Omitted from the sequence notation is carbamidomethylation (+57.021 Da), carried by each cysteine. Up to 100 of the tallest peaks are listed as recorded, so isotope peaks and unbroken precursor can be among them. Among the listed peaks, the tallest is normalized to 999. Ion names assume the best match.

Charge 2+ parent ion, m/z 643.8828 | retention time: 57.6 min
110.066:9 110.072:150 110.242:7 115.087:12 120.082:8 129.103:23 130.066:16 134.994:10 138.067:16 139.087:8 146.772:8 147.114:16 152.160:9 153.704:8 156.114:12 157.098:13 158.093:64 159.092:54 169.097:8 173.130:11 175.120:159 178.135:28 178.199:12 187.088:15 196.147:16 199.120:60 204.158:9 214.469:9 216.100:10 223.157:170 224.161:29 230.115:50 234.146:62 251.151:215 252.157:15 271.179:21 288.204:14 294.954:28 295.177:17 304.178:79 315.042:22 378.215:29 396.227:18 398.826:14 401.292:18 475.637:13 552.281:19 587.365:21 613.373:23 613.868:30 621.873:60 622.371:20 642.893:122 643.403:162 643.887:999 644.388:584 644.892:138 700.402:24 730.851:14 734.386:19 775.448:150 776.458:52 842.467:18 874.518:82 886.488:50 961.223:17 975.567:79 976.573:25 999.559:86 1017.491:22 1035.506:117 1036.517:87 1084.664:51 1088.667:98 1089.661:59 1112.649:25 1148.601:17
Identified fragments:
| m/z | ion |
|---|---|
| 175.120 | y(1) |
| 288.204 | y(2) |
| 401.292 | y(3) |
| 587.365 | y(4) |
| 775.448 | y(6) |
| 874.518 | y(7) |
| 975.567 | y(8) |
| 199.120 | b(1) |
| 700.402 | b(6) |
| 886.488 | b(7) |
| 999.559 | b(8) |
| 1112.649 | b(9) |
| 158.093 | y(1)-NH3 |
| 271.179 | y(2)-NH3 |
| 295.177 | b(2)-NH3 |
| 396.227 | b(3)-NH3 |
| 643.887 | precursor(2+) |
| 159.092 | imm W |
| 644.388 | precursor(2+) isotope |
| 644.892 | precursor(2+) 2nd isotope |
| 776.458 | y(6) isotope |
| 976.573 | y(8) isotope |
Proposed peptides:
  [+42.0106]-RLTVSTWLLR - 0.99
Monoisotopic mass: 1285.7507 Da
Matched intensity: 56%
Source protein: Lysophosphatidic acid receptor 1 (LPAR1, Q92633)
Location: 115-124
Residues the ladder does not order: S5-T6

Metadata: The sample was prepared from Homo sapiens. Protease: trypsin. Tandem mass spectra were obtained by HCD.